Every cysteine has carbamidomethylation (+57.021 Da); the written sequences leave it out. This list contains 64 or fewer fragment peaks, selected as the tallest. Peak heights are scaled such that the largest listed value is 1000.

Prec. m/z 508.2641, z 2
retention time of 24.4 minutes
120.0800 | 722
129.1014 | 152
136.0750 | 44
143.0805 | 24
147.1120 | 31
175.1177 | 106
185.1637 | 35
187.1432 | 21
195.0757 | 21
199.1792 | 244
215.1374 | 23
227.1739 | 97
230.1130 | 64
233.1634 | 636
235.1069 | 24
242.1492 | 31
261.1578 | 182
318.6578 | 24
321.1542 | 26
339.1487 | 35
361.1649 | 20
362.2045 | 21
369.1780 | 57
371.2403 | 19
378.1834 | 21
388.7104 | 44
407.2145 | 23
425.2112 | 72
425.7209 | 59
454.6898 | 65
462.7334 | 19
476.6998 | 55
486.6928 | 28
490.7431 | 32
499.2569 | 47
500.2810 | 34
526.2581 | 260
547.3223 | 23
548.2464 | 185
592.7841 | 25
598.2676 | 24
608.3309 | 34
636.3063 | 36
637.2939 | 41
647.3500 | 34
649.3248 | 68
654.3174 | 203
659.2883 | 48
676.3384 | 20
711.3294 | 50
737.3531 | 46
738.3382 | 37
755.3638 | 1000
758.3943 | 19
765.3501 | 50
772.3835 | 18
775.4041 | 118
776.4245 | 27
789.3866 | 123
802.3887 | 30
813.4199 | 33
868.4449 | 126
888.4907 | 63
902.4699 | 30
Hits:
1) FLTQTSYR (confidence 99%)
PTMs: none
Intensity explained: 65%
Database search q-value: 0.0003
Organism: Caenorhabditis elegans
Neutral mass: 1014.514 Da
Residues the ladder does not order: S6-Y7
Fragment annotation: immonium F (120.0800), immonium Y (136.0750), y1 (175.1177), internal LT-CO (187.1432), internal LT (215.1374), internal TQ (230.1130), a2 (233.1634), b2 (261.1578), y5-H2O(2+) (318.6578), y2-NH3 (321.1542), b3 (362.2045), y6-H2O(2+) (369.1780), y6(2+) (378.1834), y3 (425.2112), y7-H2O(2+) (425.7209), parent-H2O(2+) (499.2569), y4 (526.2581), y5-H2O (636.3063), y5-NH3 (637.2939), y5 (654.3174), y6-H2O (737.3531), y6-NH3 (738.3382), y6 (755.3638), y7 (868.4449)

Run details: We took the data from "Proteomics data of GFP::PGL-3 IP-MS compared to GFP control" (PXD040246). The sample analysed here came from Caenorhabditis elegans. Sample details: material: embryos; treatment: heat stress (26 °C); extract: GFP-Trap immunoprecipitation. Enzyme: trypsin. Which instrument and fragmentation? Orbitrap Exploris 480 and HCD.